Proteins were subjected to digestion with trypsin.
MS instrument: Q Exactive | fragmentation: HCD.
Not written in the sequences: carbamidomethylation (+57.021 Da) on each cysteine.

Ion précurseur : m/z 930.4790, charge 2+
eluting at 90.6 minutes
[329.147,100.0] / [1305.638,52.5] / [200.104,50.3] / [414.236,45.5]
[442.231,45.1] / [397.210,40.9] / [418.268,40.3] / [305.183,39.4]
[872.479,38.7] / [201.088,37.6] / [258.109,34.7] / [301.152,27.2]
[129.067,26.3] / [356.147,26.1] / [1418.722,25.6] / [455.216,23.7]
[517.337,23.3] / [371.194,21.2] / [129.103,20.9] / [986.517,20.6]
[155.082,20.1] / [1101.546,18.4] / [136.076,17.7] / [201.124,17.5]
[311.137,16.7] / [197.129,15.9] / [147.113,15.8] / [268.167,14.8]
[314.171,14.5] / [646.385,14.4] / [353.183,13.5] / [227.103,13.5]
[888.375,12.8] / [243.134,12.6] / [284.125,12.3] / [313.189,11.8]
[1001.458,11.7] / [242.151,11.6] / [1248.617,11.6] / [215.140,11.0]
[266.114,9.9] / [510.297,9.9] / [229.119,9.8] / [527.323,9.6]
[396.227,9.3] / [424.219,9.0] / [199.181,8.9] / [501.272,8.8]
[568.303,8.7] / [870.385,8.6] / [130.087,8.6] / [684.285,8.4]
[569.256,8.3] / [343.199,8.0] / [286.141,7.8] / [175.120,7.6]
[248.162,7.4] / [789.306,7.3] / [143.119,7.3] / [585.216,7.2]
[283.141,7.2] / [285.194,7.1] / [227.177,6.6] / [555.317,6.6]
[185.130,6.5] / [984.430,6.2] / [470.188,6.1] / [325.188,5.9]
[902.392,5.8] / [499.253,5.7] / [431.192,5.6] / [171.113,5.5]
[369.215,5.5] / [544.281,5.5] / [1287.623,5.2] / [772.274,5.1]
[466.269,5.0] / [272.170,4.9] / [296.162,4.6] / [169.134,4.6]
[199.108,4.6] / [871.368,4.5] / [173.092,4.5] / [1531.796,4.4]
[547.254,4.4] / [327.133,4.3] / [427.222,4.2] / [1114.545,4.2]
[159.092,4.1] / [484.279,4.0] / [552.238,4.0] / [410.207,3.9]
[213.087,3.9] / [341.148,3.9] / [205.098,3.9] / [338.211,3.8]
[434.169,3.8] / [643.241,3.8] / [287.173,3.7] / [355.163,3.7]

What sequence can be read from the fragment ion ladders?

With a charge of 2+, the precursor at m/z 930.4790 amounts to 1858.943 Da as a neutral molecule.

y series, read from the C-terminus, starting from water plus a proton (19.018):
y1 147.113: +128.095 = K
y2 248.162: +101.049 = T
y3 305.183: +57.021 = G
y4 418.268: +113.085 = L/I
y5 517.337: +99.069 = V
y6 646.385: +129.048 = E
y8 872.479: +226.094 = a gap that may be E + P (this step gives no order)
y9 986.517: +114.038 = N
y10 1101.546: +115.029 = D
y11 1248.617: +147.071 = F
y12 1305.638: +57.021 = G
y13 1418.722: +113.084 = L/I
y14 1531.796: +113.074 = L/I
What remains between the final y ion and the whole peptide (MH+)? 328.15 = a gap (residues unknown)

Beginning at a proton (1.007), read the b ions from the N-terminus:
b 129.067: +128.060 = a gap that may be Q, or A + G (this step gives no order)
b 200.104: +71.037 = A
b 329.147: +129.043 = E
b 442.231: +113.084 = L/I
b 555.317: +113.086 = L/I

Sequence with mass gaps: {128.060}AELLGFDN{226.094}EVLGTK. L is written for L/I.

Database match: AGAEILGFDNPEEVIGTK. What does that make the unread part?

128.060 Da is AG, whose residues add up to 128.059.
226.094 Da is PE, whose residues add up to 226.095.
Calculated mass 1858.931 Da; observed 1858.943 Da.

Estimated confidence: very high
Peak annotations:
  129.067 b2
  129.103 y1-H2O
  130.087 y1-NH3
  143.119 internal-LG-CO
  147.113 y1
  171.113 internal-LG
  173.092 internal-AE-CO
  199.108 internal-PE-CO
  199.181 internal-IL-CO
  200.104 b3
  201.088 internal-AE
  201.124 internal-EV-CO
  205.098 internal-GF
  215.140 internal-EI-CO
  227.103 internal-PE
  227.177 internal-IL
  229.119 internal-EV
  243.134 internal-EI
  248.162 y2
  258.109 internal-GAE
  287.173 y3-H2O
  296.162 internal-AEI-H2O
  301.152 a4
  305.183 y3
  311.137 b4-H2O
  314.171 internal-AEI
  327.133 internal-DNP
  329.147 b4
  341.148 internal-NPE
  356.147 internal-PEE
  371.194 internal-GAEI
  414.236 a5
  418.268 y4
  424.219 b5-H2O
  434.169 internal-GFDN
  442.231 b5
  455.216 internal-PEEV
  470.188 internal-NPEE
  517.337 y5
  527.323 a6
  555.317 b6
  568.303 internal-PEEVI
  646.385 y6
  872.479 y8
  986.517 y9
  1101.546 y10
  1248.617 y11
  1287.623 y12-H2O
  1305.638 y12
  1418.722 y13
  1531.796 y14